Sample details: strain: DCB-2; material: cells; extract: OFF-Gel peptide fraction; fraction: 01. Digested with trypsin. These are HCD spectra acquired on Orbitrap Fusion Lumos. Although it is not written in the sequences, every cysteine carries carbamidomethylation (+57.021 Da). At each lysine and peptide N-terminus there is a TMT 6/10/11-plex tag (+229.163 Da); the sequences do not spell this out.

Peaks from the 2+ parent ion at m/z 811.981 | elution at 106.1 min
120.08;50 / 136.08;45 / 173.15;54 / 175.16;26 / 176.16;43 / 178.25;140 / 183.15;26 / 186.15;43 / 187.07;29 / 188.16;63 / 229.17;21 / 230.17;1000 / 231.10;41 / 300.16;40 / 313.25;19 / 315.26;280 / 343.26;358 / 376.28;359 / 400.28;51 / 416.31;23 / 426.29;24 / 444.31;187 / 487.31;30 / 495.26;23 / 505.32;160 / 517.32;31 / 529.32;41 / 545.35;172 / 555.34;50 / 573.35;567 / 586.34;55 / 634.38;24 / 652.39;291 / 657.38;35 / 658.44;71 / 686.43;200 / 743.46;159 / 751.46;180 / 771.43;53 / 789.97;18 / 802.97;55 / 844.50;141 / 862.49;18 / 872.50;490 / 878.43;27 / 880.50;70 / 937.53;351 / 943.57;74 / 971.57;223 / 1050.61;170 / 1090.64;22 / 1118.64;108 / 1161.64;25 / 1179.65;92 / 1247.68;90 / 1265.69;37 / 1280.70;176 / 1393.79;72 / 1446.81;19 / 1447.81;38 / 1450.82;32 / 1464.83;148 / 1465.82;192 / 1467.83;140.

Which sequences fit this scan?
LTEIGEVFEK
Match confidence: confident

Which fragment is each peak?
376.28 y1 +K, 505.32 y2 +E, 652.39 y3 +F, 751.46 y4 +V, 880.50 y5 +E, 937.53 y6 +G, 1050.61 y7 +I, 1179.65 y8 +E, 1280.70 y9 +T, 343.26 b1 +L, 444.31 b2 +T, 573.35 b3 +E, 686.43 b4 +I, 743.46 b5 +G, 872.50 b6 +E, 971.57 b7 +V, 1118.64 b8 +F, 1247.68 b9 +E, 487.31 y2-H2O, 634.38 y3-H2O, 862.49 y5-H2O, 1161.64 y8-H2O, 426.29 b2-H2O, 555.34 b3-H2O, 315.26 a1, 416.31 a2, 545.35 a3, 658.44 a4, 844.50 a6, 943.57 a7, 1090.64 a8, 802.97 precursor-H2O++, 187.07 internal GE, 231.10 internal TE, 300.16 internal EIG, 120.08 imm(F), 230.17 cleaved tag

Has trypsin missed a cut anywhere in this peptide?
Zero missed sites.

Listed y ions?
y1, y2, y3, y4, y5, y6, y7, y8 and y9.

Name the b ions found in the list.
b1, b2, b3, b4, b5, b6, b7, b8 and b9.